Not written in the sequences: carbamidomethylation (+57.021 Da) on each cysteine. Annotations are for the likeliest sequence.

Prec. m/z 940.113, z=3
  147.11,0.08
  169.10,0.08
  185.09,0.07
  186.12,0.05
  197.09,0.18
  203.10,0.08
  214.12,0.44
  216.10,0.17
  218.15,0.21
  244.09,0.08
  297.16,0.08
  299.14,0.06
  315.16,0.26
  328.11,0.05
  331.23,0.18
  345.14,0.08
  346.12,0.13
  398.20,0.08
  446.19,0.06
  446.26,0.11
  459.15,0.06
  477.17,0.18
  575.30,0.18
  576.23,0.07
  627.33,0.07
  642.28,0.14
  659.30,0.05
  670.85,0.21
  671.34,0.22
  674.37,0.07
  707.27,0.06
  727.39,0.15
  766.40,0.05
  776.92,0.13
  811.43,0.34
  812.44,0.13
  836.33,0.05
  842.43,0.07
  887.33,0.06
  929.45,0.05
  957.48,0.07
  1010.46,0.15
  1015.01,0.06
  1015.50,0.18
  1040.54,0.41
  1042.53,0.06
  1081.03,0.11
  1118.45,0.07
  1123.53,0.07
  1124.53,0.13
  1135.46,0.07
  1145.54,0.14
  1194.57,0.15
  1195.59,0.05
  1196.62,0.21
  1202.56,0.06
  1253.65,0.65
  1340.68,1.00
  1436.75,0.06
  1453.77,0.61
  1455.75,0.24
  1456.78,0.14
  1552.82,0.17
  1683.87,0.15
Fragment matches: 147.11 (y1), 218.15 (y2), 331.23 (y3), 446.26 (y4), 575.30 (y5), 674.37 (y6), 811.43 (y7), 1040.54 (y9), 1196.62 (y11), 1253.65 (y12), 627.33 (y12²⁺), 1340.68 (y13), 670.85 (y13²⁺), 1453.77 (y14), 727.39 (y14²⁺), 1552.82 (y15), 776.92 (y15²⁺), 1683.87 (y16), 842.43 (y16²⁺), 957.48 (y18²⁺), 1015.01 (y19²⁺), 214.12 (b2), 315.16 (b3), 659.30 (b6), 1135.46 (b10), 1436.75 (y14-NH3), 197.09 (b2-NH3), 297.16 (b3-H2O), 398.20 (b4-H2O), 642.28 (b6-NH3), 186.12 (a2), 185.09 (TT-H2O internal), 203.10 (TT internal), 216.10 (NT internal), 244.09 (NE internal), 328.11 (DTE-H2O internal), 345.14 (TNE internal), 346.12 (DTE internal), 477.17 (EMDT internal), 671.34 (y13²⁺+i)
Hits:
1. VNTTNEMDTEMVISGGVTQHVEDLAK 99%
Modified residues: none
Molecular formula: C116H192N32O45S2
Matched intensity: 77%
Cleavages seen: 19 of 25
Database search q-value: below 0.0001
Measured neutral mass: 2817.317 Da
Order not shown by the fragments: V1-N2, T4-E6, T9-E10, G16-V17, T18-Q19

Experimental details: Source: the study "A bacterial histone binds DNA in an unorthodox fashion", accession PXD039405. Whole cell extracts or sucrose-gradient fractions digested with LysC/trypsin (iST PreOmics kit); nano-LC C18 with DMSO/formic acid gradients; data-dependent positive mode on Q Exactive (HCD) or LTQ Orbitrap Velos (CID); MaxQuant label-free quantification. Sample conditions: organism: Bdellovibrio bacteriovorus; material: cells; extract: whole cell extract; method: Q Exactive, HCD, 120 min gradient. The sample was digested using trypsin. Fragmentation was carried out by HCD.